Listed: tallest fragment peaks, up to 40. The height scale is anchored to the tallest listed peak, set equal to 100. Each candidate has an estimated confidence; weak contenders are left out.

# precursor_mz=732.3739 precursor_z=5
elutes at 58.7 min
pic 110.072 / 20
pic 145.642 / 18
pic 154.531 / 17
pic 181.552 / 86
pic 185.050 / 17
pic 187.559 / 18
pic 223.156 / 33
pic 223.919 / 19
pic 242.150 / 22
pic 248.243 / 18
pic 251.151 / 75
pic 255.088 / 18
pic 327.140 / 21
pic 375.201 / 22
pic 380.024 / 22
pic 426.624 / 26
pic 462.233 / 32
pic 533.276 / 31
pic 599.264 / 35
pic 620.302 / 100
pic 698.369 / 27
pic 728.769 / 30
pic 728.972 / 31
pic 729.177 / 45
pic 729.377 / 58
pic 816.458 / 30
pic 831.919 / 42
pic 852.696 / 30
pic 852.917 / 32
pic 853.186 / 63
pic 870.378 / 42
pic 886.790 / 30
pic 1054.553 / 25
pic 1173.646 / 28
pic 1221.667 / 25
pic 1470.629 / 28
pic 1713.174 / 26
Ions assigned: 462.233 = y4; 533.276 = y5 +A; 620.302 = y6 +S; 831.919 = y15++; 251.151 = b2 +HL; 599.264 = b5 +SC[Carbamidomethyl]T; 870.378 = b8 +VGD; 223.156 = a2; 728.769 = parent-H2O^5; 728.972 = parent-NH3^5; 110.072 = H immonium; 729.177 = parent-NH3^5 isotope; 729.377 = parent-NH3^5 2nd isotope
Peptide: HLSC[Carbamidomethyl]TVGDLQTKIDGLEKTNSKLQEELSAATDR
Posterior probability: 0.60
Not ruled out: -

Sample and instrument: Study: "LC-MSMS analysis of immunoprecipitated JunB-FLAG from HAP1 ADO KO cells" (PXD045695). The sample was obtained from Homo sapiens. The sample: strain: HAP1; material: cells; genotype: ADO knockout, transfected with JUNB-FLAG plasmid; health: chronic myelogenous leukemia derived cell line; treatment: non-targeting control siRNA; dose: 25 nM siRNA; medium: IMDM; extract: JUNB-FLAG immunoprecipitation (Flag-Trap), Arg-C digest. Fragmentation was carried out by HCD, with Orbitrap Eclipse as the instrument.